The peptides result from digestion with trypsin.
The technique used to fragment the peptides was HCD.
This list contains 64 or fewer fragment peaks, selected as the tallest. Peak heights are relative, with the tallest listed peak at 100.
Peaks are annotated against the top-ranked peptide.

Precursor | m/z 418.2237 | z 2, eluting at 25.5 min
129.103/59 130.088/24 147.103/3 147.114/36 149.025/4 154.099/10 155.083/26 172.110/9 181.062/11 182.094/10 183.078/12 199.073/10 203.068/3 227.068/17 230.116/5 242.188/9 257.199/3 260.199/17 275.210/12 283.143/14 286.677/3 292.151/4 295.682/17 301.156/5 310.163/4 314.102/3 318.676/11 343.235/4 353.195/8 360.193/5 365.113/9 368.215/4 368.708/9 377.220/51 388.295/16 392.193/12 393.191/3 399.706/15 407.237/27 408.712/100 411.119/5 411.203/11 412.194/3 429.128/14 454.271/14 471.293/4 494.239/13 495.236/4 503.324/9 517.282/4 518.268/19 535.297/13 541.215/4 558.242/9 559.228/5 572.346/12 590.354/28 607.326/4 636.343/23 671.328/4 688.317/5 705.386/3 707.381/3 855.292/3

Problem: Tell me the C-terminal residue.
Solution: It is lysine (K).

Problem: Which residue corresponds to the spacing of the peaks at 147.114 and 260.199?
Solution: The step is 113.085; leucine or isoleucine (L/I) has residue mass 113.084 and matches it.

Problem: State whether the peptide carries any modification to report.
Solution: Yes, it is modified: oxidation on M5.

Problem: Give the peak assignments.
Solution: y1 at 147.114; y2 at 260.199; y3 at 407.237; y4 at 535.297; y5 at 636.343; y5^2+ at 318.676; y6 at 707.381; b3 at 301.156; y1-18 at 129.103; y1-17 at 130.088; y2-18 at 242.188; y3-64 at 343.235; y4-18 at 517.282; y4-17 at 518.268; y5-64 at 572.346; y5-64^2+ at 286.677; y5-17^2+ at 310.163; b2-18 at 182.094; b2-17 at 183.078; b3-18 at 283.143; b4-18 at 411.203; b5-18 at 558.242; b5-17 at 559.228; b6-18 at 671.328; a2 at 172.110

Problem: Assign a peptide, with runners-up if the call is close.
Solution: QATQM[Oxidation]LK, probability 99%

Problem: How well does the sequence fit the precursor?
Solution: A theoretical m/z of 418.2207 puts the error at +7.1 ppm.

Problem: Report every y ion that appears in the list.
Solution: y1, y2, y3, y4, y5 and y6.

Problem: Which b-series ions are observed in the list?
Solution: b3.